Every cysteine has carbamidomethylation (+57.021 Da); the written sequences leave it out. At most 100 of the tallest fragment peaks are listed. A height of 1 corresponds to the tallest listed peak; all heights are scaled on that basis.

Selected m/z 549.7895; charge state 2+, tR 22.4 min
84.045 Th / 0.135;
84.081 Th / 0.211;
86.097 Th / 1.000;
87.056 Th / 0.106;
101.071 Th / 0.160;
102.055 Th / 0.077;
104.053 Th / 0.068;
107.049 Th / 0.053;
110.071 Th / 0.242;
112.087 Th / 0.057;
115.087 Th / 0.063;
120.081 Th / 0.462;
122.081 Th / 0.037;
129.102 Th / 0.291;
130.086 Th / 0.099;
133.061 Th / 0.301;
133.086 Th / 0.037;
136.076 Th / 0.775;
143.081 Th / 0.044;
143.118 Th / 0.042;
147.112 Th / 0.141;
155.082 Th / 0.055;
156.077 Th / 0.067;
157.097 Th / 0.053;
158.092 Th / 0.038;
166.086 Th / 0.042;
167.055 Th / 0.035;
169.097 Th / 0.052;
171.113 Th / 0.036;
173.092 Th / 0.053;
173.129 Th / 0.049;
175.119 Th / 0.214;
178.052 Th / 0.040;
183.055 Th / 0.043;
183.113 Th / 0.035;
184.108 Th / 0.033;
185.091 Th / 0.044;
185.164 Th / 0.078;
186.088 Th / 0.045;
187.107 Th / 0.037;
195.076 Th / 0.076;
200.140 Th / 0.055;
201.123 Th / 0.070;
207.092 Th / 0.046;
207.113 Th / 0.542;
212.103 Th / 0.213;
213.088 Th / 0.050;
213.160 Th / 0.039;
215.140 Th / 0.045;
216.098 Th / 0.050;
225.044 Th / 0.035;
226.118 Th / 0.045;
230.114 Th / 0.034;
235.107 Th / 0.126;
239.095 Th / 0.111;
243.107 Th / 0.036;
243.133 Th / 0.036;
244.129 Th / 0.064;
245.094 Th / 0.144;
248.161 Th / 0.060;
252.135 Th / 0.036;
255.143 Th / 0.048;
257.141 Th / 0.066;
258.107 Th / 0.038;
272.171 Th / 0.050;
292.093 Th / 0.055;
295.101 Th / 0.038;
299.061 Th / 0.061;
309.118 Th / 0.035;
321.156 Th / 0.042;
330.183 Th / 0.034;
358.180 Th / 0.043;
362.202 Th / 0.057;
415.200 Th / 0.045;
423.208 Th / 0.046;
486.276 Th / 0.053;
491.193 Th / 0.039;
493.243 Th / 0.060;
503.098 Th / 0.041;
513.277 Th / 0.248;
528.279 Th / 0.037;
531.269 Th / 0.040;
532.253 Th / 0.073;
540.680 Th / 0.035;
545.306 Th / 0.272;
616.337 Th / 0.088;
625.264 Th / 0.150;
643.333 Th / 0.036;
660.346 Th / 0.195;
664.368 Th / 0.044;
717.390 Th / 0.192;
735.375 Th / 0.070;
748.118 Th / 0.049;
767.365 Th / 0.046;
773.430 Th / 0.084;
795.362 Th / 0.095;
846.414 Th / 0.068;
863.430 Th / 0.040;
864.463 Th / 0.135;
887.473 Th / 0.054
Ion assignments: 86.097 Imm-L/I, 87.056 a1, 112.087 Imm-R-NH3, 120.081 Imm-F, 158.092 y1-NH3, 175.119 y1, 184.108 a2, 195.076 b2-NH3, 212.103 b2, 255.143 y2-NH3, 257.141 y5^2, 272.171 y2, 309.118 b3-NH3, 513.277 y5, 660.346 y6, 773.430 y7, 887.473 y8
Likeliest peptide: NPNIFPGSPR [near certain]
PTMs: none | Chemical formula: C49H75N15O14 | Calculated monoisotopic mass: 1097.5618 Da | Precursor mass error: +2.4 ppm | Explained intensity: 29% | Species: Plasmodium falciparum | Neutral mass: 1097.564 Da

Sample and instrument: Source species: Plasmodium falciparum 3D7. Saponin-isolated asexual parasites lysed in NP-40 buffer; GFP-Trap immunoprecipitation; SDS elution, short-stacked SDS-PAGE band, in-gel trypsin digestion; LC-MS/MS on Q Exactive HF with HCD fragmentation; Proteome Discoverer/Sequest HT results. Protease used: trypsin. Instrument and fragmentation method: Q Exactive HF, HCD.